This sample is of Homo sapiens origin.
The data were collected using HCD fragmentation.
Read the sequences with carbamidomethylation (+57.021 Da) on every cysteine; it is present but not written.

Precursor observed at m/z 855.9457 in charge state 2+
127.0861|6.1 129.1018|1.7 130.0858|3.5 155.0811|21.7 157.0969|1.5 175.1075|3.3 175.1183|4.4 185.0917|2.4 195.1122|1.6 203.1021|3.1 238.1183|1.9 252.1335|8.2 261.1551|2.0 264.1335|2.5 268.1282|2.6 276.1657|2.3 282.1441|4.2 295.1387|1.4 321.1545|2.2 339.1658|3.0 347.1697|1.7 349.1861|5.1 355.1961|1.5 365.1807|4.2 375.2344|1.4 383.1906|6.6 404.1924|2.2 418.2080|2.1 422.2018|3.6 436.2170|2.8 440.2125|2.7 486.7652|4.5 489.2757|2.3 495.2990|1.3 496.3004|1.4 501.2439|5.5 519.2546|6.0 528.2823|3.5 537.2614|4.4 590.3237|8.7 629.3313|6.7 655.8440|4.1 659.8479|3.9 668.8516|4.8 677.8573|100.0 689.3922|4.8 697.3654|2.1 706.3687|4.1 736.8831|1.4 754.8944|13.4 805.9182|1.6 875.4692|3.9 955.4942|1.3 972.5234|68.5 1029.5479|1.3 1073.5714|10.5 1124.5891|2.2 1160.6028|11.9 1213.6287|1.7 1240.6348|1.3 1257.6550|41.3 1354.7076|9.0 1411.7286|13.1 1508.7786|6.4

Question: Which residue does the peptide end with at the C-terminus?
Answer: Arginine [R].

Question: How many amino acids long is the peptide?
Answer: 16 residues long.

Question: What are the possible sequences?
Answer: TTPGPPSTPWVTNVTR (0.99)

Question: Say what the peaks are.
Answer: {"y_1": 175.1183, "y_2": 276.1657, "y_3": 375.2344, "y_4": 489.2757, "y_5": 590.3237, "y_6": 689.3922, "y_7": 875.4692, "y_8": 972.5234, "y_8++": 486.7652, "y_9": 1073.5714, "y_10": 1160.6028, "y_11": 1257.6550, "y_11++": 629.3313, "y_12": 1354.7076, "y_12++": 677.8573, "y_13": 1411.7286, "y_13++": 706.3687, "y_14": 1508.7786, "y_14++": 754.8944, "b_2": 203.1021, "y_8-NH3": 955.4942, "y_9-H2O++": 528.2823, "y_11-NH3": 1240.6348, "y_12-H2O++": 668.8516, "y_13-H2O++": 697.3654, "b_2-H2O": 185.0917, "b_3-H2O": 282.1441, "b_4-H2O": 339.1658, "b_5-H2O": 436.2170, "a_2": 175.1075, "PG-CO internal": 127.0861, "PG internal": 155.0811, "PP internal": 195.1122, "PGP internal": 252.1335, "PGPP internal": 349.1861, "PPST internal": 383.1906, "WVTN internal": 501.2439, "PGPPST internal": 537.2614}

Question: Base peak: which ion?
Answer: The signal at m/z 677.8573 is annotated y_12++: the last 12 residues (PPSTPWVTNVTR), charge 2+.

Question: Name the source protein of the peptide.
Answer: Titin (TTN, Q8WZ42), residues 27595 to 27610.